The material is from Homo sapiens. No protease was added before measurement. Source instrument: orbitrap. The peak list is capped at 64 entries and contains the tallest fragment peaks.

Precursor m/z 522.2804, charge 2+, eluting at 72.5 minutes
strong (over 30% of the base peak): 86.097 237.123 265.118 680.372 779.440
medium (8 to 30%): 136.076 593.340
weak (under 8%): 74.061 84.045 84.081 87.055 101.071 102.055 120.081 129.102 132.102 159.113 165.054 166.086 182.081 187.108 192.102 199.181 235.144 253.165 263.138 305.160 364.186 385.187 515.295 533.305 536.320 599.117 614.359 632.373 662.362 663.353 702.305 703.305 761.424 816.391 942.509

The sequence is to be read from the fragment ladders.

The precursor at m/z 522.2804, charge 2+, has a neutral mass of 1042.546 Da.

Starting from water plus a proton (19.018), the y series reads from the C-terminus:
y1 166.086: +147.068 = F
y ion 536.320: +370.234 = a gap that this step does not resolve
y ion 593.340: +57.020 = G
y ion 680.372: +87.032 = S
y ion 779.440: +99.068 = V
y ion 942.509: +163.069 = Y
The gap from the last y ion to the whole peptide (MH+) is 101.04, which corresponds to T

Beginning at a proton (1.007), read the b ions from the N-terminus:
b2 265.118: +264.111 = a gap that could be T + Y
b3 364.186: +99.068 = V

That gives TYVSG{370.234}F; these steps do not settle the rest.

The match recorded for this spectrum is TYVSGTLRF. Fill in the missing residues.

Gap 370.234 -> TLR (370.233)
Total: 1042.545 Da calculated, 1042.546 Da from the precursor.

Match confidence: 99%
Interpreted peaks: {"a1": 74.061, "imm L/I": 86.097, "imm F": 120.081, "imm Y": 136.076, "int VS-CO": 159.113, "y1": 166.086, "int VS": 187.108, "int YV-CO": 235.144, "a2": 237.123, "int YV": 263.138, "b2": 265.118, "y2-NH3": 305.160, "b3": 364.186, "y4": 536.320, "y5": 593.340, "y6-H2O": 662.362, "y6": 680.372, "y7-H2O": 761.424, "y7": 779.440, "y8": 942.509}